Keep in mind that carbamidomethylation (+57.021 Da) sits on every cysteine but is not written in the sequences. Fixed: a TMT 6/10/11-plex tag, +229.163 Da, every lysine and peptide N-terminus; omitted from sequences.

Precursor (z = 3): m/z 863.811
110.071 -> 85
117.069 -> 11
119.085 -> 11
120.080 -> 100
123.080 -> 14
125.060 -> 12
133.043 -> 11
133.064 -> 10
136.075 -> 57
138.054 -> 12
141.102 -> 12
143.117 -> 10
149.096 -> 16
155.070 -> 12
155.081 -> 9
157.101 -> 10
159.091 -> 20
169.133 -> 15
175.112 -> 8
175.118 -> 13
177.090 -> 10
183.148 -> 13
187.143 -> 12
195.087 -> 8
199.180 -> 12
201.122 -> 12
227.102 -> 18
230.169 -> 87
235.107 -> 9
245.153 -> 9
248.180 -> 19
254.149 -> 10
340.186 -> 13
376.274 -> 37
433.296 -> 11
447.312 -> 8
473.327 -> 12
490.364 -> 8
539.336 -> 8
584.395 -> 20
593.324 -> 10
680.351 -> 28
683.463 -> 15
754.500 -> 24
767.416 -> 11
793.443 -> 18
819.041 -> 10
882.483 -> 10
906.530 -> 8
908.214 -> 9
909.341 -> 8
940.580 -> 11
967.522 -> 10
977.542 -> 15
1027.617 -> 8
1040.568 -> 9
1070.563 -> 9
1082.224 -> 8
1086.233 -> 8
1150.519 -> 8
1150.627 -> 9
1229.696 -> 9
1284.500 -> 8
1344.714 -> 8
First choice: GILAVAWSMADPELLLSCGK (99%)
Monoisotopic mass: 2588.4112 Da
Intensity explained: 32%
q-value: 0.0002
Protein match: Protein transport protein Sec31A (Sec31a, Q3UPL0)
Fragment matches:
* 230.169 = tag ion
* 376.274 = y1
* 680.351 = y4
* 754.500 = b6
* 159.091 = imm(W)
* 584.395 = b4
* 793.443 = y5
* 683.463 = b5
* 340.186 = internal-PEL
* 433.296 = y2
* 940.580 = b7
* 133.043 = imm(C(cam))
* 593.324 = y3
* 1229.696 = b10
* 1027.617 = b8
* 1344.714 = b11
* 906.530 = y6

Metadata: Sample organism: Mus musculus. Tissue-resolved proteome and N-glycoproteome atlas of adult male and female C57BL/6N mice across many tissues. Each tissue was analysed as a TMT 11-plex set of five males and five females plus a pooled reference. Conditions of this sample: strain: C57BL/6N; sex: male and female mixed in TMT set. Proteins were proteolysed with trypsin. Note that the data were acquired on Orbitrap Exploris 240 with HCD fragmentation.